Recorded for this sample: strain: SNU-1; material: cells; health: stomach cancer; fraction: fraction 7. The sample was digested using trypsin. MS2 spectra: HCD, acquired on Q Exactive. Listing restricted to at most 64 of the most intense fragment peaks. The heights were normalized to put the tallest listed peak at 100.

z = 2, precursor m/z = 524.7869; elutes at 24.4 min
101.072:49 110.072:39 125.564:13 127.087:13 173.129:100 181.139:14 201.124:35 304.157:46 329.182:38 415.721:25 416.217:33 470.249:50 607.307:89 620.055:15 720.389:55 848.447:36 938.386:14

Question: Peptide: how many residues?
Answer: The peptide is 9 residues long.

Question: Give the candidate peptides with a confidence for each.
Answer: SIQIHGTMR(+6)
Estimated probability: 0.99
Not ruled out: none

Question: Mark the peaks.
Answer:
y1: 181.139
y4: 470.249
y5: 607.307
y5++: 304.157
y6: 720.389
y7: 848.447
b2: 201.124
b3: 329.182
y7-H2O++: 415.721
y7-NH3++: 416.217
a2: 173.129
imm. Q: 101.072
imm. H: 110.072

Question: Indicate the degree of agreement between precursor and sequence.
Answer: Against the calculated m/z of 524.7868, the error is +0.2 ppm.

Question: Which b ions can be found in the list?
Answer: b2 and b3.